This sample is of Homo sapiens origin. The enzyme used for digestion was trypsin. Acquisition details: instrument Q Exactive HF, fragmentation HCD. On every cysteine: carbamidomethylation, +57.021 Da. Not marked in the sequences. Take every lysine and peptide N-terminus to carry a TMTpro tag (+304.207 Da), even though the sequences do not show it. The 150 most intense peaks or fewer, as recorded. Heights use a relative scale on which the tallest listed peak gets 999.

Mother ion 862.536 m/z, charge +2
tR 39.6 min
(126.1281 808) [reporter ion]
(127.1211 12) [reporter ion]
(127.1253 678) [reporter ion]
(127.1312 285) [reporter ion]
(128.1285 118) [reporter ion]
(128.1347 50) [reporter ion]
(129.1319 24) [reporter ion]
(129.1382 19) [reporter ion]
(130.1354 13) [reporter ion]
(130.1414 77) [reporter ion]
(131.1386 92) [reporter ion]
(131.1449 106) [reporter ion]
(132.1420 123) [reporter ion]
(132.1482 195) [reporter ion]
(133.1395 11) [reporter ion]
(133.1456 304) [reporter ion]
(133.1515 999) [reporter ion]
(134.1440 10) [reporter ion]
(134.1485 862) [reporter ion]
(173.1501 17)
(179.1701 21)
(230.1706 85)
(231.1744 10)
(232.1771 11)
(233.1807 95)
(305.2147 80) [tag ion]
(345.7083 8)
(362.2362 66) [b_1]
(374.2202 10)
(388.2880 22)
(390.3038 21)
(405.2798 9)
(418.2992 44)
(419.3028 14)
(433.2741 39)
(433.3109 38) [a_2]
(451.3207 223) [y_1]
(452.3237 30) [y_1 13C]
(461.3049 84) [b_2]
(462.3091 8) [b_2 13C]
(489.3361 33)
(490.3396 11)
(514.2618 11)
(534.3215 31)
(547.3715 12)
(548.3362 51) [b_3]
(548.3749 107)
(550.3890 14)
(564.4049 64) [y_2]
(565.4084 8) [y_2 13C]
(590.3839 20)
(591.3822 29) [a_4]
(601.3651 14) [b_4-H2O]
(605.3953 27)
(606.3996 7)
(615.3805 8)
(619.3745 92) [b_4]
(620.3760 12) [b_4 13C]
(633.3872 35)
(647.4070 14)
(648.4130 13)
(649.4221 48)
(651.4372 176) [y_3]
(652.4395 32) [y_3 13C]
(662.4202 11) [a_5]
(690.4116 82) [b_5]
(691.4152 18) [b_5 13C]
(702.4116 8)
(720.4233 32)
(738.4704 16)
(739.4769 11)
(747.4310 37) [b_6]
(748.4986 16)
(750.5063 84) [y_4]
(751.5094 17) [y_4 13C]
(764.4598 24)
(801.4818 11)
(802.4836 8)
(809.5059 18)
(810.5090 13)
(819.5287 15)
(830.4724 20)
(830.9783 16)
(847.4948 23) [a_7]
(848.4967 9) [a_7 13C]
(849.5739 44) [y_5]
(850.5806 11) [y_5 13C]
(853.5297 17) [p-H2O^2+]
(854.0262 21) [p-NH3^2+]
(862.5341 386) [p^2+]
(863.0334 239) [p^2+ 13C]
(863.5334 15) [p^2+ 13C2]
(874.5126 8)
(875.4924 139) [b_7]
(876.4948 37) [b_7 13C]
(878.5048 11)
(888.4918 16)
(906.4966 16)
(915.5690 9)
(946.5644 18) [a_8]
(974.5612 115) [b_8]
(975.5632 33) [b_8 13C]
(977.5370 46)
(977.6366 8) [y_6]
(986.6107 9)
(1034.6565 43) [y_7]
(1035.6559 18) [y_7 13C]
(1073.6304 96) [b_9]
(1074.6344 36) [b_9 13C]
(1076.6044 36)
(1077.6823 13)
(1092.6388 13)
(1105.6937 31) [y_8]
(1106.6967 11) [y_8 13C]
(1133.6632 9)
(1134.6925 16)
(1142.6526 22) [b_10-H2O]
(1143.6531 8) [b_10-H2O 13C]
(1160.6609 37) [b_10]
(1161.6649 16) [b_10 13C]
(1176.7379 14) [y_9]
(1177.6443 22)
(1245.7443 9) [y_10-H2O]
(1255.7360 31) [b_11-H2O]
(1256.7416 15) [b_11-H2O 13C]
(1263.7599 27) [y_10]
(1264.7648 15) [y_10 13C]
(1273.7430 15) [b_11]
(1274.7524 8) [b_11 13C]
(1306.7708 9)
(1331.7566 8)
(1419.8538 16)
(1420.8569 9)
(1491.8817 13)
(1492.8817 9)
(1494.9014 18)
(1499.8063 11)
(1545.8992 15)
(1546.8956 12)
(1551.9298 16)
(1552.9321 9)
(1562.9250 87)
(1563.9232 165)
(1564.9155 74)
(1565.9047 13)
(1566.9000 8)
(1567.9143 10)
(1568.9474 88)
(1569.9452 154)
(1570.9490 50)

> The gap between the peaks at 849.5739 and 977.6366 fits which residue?
The gap amounts to 128.0627; the matching residue is glutamine (Q) at residue mass 128.0586.

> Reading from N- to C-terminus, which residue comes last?
Lysine, K.

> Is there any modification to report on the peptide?
No reportable modification.

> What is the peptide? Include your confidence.
  GVSAAGQVVSLK (0.99)